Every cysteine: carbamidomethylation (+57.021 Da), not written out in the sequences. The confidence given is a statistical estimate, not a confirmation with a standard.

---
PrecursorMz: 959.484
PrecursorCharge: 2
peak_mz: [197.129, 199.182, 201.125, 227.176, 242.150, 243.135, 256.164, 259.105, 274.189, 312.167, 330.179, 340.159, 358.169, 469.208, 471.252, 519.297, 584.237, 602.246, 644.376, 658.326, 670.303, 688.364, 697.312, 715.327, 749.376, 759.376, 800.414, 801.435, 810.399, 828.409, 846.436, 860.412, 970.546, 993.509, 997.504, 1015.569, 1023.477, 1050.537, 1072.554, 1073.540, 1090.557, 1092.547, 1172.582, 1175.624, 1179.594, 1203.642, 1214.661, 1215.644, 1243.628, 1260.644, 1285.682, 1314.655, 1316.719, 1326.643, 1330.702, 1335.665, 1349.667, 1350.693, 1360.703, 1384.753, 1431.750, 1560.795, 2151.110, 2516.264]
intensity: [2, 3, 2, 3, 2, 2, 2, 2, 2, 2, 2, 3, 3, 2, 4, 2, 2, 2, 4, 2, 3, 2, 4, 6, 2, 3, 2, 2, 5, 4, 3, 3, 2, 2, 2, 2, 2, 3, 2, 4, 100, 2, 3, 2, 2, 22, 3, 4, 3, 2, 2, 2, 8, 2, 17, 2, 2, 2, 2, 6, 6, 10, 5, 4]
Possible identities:
* GGGSVEDLLPFSDEQLVR	99%
PTMs: none | Elemental formula: C83H132N22O30 | Matched intensity: 66% | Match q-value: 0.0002 | Source protein: Exodeoxyribonuclease 7 large subunit (xseA, A0ABY3Z492) | Position in protein: 209-226 | Protein's organism: Streptomyces rimosus | Precursor neutral mass: 1916.953 Da
Identified fragments: 274.189: y2 +VR, 644.376: y5 +EQL, 846.436: y7 +SD, 993.509: y8 +F, 1090.557: y9 +P, 1203.642: y10 +L, 1316.719: y11 +L, 1431.750: y12 +D, 1560.795: y13 +E, 259.105: b4, 358.169: b5 +V, 602.246: b7 +ED, 715.327: b8 +L, 828.409: b9 +L, 1072.554: y9-H2O, 1073.540: y9-NH3, 340.159: b5-H2O, 469.208: b6-H2O, 584.237: b7-H2O, 697.312: b8-H2O, 810.399: b9-H2O, 330.179: a5, 800.414: a9, 199.182: int. LL-CO, 227.176: int. LL, 242.150: int. QL

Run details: The sample material stems from Streptomyces rimosus subsp. rimosus. Conditions of this sample: material: cells. Proteins were subjected to digestion with trypsin. MS used: Q Exactive HF. The software merged each recognised isotope cluster into one peak at charge 1.